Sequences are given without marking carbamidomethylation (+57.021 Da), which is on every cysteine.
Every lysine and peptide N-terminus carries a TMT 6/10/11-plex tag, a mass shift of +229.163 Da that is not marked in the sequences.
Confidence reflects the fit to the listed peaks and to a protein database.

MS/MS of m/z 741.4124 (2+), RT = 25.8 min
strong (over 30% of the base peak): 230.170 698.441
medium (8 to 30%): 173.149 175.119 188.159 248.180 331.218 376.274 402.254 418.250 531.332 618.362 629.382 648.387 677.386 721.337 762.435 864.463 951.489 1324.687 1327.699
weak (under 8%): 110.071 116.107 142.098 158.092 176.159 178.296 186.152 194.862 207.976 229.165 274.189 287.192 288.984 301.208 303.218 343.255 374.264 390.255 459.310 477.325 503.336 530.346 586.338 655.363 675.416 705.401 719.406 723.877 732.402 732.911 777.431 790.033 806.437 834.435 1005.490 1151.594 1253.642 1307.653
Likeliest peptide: TSLSSEGNTK (99%)
Modified residues: only the fixed ones
Calculated monoisotopic mass: 1480.8139 Da
Precursor mass error: -2.5 ppm
From protein: Transcription factor 20 (Tcf20, Q9EPQ8)
Residues: 618-627
Organism: Mus musculus
Residues whose order the peaks leave open: G7-N8
What each peak is:
mz,ion
376.274,y(1) +K
477.325,y(2) +T
648.387,y(4) +GN
777.431,y(5) +E
864.463,y(6) +S
951.489,y(7) +S
1151.594,y(9) +SL
331.218,b(1) +T
418.250,b(2) +S
531.332,b(3) +L
618.362,b(4) +S
705.401,b(5) +S
834.435,b(6) +E
1005.490,b(8) +GN
459.310,y(2)-H2O
303.218,a(1)
390.255,a(2)
503.336,a(3)
732.402,p-H2O^2
732.911,p-NH3^2
230.170,intact tag

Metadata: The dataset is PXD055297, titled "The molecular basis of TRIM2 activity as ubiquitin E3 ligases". The study's record names Homo sapiens and Mus musculus. Recorded for this sample: method: TMT isobaric labelling, high pH reversed-phase fractionation, nanoLC-MS/MS DDA; fraction: fraction 10. The protease here was trypsin. Dissociation method: HCD.